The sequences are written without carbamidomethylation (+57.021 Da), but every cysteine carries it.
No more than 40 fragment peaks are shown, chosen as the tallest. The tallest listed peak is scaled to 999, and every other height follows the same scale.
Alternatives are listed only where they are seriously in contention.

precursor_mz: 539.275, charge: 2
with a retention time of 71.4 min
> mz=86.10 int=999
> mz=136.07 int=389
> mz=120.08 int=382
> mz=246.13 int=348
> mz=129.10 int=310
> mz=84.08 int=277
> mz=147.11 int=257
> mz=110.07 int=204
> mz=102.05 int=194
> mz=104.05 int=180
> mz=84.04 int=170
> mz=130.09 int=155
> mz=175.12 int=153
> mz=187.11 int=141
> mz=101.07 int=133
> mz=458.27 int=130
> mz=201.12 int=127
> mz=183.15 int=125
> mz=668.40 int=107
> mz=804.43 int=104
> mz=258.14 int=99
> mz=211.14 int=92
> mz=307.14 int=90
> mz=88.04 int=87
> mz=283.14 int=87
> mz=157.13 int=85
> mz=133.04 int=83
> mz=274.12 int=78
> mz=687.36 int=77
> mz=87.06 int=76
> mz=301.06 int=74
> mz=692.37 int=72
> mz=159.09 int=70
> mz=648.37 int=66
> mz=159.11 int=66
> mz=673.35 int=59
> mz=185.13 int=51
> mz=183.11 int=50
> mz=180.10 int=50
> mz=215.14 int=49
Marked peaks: 147.11 is y1 +K; 307.14 is y2 +C; 804.43 is y7; 274.12 is b2 +CI; 129.10 is y1-H2O; 130.09 is y1-NH3; 133.04 is a1; 246.13 is a2; 84.04 is imm E-H2O; 84.08 is imm K-NH3; 86.10 is imm L/I; 102.05 is imm E
Top candidate: CIALELACK
Assignment confidence: high
Chemical formula: C45H80N12O14S2
Matched intensity: 48%
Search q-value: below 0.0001
Protein's organism: Sparus aurata
Precursor neutral mass: 1076.535 Da
Order not shown by the fragments: C1-I2, A3-A7

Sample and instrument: Sample from Sparus aurata. Sample conditions: material: skin mucus; treatment: repeated net-handling. Protease: trypsin. These spectra were measured on Q Exactive.